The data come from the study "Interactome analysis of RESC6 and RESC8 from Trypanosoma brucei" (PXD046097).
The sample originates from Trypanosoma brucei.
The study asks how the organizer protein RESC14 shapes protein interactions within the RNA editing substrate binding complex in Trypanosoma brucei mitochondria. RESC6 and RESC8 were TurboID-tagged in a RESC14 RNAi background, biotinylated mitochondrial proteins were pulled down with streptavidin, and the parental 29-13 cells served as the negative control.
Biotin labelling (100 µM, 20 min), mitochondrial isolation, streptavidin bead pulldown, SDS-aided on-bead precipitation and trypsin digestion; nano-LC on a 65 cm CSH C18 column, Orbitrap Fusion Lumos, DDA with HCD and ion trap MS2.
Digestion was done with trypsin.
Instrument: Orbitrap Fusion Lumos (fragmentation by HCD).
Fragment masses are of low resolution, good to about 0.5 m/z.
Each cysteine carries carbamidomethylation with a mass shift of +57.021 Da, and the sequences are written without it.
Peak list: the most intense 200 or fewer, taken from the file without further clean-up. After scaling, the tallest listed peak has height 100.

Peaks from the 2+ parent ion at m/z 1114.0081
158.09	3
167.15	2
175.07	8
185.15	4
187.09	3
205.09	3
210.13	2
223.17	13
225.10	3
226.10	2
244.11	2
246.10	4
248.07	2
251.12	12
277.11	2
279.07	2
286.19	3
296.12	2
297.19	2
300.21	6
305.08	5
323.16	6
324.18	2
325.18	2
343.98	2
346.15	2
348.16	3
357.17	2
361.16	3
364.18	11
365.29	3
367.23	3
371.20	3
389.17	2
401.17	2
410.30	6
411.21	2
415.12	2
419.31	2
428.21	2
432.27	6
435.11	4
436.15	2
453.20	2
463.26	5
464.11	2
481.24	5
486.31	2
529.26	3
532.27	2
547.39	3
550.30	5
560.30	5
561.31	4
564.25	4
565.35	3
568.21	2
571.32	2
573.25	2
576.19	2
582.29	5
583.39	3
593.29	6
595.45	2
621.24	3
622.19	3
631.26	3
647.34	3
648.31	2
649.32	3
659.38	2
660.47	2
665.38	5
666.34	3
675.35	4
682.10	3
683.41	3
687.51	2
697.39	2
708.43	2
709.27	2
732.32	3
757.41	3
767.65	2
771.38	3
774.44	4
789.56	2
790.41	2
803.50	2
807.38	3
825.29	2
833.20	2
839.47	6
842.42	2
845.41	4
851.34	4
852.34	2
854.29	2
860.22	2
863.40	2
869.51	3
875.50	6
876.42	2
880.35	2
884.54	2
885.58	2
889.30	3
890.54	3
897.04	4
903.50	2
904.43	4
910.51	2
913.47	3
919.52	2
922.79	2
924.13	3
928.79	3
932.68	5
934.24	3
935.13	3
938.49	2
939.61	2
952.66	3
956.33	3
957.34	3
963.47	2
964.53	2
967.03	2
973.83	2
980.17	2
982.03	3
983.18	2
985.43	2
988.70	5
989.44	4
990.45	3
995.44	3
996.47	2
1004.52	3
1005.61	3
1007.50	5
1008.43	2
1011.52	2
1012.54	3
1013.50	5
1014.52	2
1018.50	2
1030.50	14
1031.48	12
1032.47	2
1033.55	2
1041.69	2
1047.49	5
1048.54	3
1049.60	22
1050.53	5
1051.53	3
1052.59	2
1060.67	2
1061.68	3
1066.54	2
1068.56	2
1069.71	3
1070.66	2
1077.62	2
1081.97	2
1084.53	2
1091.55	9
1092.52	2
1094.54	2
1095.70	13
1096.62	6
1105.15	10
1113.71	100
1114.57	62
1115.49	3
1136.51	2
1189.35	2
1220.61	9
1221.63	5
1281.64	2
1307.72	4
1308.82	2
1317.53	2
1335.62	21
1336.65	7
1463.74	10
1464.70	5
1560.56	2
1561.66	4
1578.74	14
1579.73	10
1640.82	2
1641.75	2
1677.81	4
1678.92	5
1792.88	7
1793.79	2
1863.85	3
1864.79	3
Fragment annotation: 175.07 [y1], 361.16 [y3], 432.27 [y4], 561.31 [y5], 675.35 [y6], 774.44 [y7], 1004.52 [y9], 1091.55 [y10], 1220.61 [y11], 1335.62 [y12], 1463.74 [y13], 1578.74 [y14], 1677.81 [y15], 1792.88 [y16], 1863.85 [y17], 251.12 [b2], 364.18 [b3], 550.30 [b5], 649.32 [b6], 1007.50 [b9], 1136.51 [b10], 158.09 [y1-NH3], 286.19 [y2-H2O], 757.41 [y7-NH3], 1561.66 [y14-NH3], 346.15 [b3-H2O], 532.27 [b5-H2O], 223.17 [a2], 1105.15 [prec-H2O++], 365.29 [b3 isotope], 1005.61 [y9 isotope], 1008.43 [b9 isotope], 1092.52 [y10 isotope], 1221.63 [y11 isotope], 1336.65 [y12 isotope], 1464.70 [y13 isotope], 1579.73 [y14 isotope], 1678.92 [y15 isotope], 1793.79 [y16 isotope], 1864.79 [y17 isotope]
Proposed sequence: SYLADVDKDESETVNEAGER (0.99)
Mods: none
Molecular formula: C91H143N25O40
Precursor mass error: +4.1 ppm
Backbone bonds with an ion: 16 of 19
Protein's organism: Trypanosoma brucei
Measured neutral mass: 2226.002 Da